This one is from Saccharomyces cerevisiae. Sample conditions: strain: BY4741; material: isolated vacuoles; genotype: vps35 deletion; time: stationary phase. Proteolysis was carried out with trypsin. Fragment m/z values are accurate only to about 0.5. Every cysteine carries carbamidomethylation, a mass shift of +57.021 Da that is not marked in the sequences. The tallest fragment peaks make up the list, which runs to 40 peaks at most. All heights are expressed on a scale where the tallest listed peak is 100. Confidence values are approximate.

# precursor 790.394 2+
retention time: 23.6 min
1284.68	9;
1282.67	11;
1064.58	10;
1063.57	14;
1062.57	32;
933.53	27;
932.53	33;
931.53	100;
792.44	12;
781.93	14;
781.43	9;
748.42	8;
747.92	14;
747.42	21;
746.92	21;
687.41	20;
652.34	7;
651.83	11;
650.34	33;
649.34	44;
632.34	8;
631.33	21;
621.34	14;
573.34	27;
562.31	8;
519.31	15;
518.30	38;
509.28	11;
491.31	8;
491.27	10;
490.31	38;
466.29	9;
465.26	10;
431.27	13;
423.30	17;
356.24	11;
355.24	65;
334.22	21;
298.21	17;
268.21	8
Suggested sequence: SPIGYMPFYTYLK
How sure: near certain
Elemental formula: C78H110N14O19S; Calculated mass: 1578.7792 Da; Intensity explained: 63%; Cleavages seen: 7 of 12; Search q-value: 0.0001; From protein: Vacuolar protein sorting-associated protein 16 (VPS16, Q03308); Precursor neutral mass: 1578.773 Da
Explained peaks:
y3+ 423.30
y5+ 687.41
y7+ 931.53
y8+ 1062.57
y10+ 1282.67
y12++ 746.92
b3+ 298.21
b4+ 355.24
b5+ 518.30
b6+ 649.34
b6-H2O+ 631.33
a5+ 490.31
a6+ 621.34
p-H2O++ 781.43
b4+ 13C 356.24
b5+ 13C 519.31
y7+ 13C 932.53
y8+ 13C 1063.57